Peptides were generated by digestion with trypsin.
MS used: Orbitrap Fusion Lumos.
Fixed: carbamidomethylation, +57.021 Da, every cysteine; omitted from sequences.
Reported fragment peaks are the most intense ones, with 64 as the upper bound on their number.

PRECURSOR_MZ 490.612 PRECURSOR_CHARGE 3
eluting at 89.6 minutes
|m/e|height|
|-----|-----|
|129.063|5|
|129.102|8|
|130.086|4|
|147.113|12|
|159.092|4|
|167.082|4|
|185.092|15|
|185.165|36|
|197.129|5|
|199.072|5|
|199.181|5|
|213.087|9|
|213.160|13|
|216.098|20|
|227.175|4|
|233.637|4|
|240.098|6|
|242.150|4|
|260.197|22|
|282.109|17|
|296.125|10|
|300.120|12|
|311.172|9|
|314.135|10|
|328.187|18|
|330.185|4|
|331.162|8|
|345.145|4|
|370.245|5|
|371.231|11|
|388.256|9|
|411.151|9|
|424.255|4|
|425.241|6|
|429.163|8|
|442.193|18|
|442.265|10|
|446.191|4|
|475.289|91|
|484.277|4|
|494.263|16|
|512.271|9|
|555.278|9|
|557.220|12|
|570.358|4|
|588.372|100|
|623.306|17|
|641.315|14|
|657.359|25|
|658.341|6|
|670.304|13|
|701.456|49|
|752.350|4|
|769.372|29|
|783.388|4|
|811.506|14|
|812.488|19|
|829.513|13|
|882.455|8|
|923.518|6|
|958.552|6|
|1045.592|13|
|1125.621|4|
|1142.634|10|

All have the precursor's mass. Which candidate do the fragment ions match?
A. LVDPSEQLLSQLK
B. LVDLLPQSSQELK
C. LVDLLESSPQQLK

A fits best. Matched b and y ion counts: 17 for A, 5 for B and 6 for C.

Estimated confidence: 0.99
Peak labels:
- 588.372: y5
- 475.289: y4
- 701.456: y6
- 185.165: a2
- 769.372: b7
- 260.197: y2
- 216.098: int(SQ)
- 812.488: y7-NH3
- 328.187: b3
- 442.193: int(PSEQ)
- 623.306: b6-H2O
- 282.109: int(DPS-H2O)
- 494.263: b5-H2O
- 185.092: int(PS)
- 641.315: b6
- 811.506: y7-H2O
- 829.513: y7
- 213.160: b2
- 1045.592: y9
- 300.120: int(DPS)
- 147.113: y1
- 371.231: y3-NH3
- 442.265: int(QLLS)
- 296.125: int(PSE-H2O)
- 314.135: int(PSE)
- 1142.634: y10
- 512.271: b5
- 213.087: int(DP)
- 555.278: int(PSEQL)
- 388.256: y3
- 429.163: int(DPSE)
- 882.455: b8
- 129.102: y1-H2O
- 958.552: y8
- 425.241: b4
- 370.245: y3-H2O
- 199.181: int(LL-CO)
- 570.358: y5-H2O
- 484.277: a5
- 227.175: int(LL)
- 130.086: y1-NH3
- 752.350: b7-NH3
- 1125.621: y10-NH3
- 167.082: int(PS-H2O)
- 242.150: int(QL)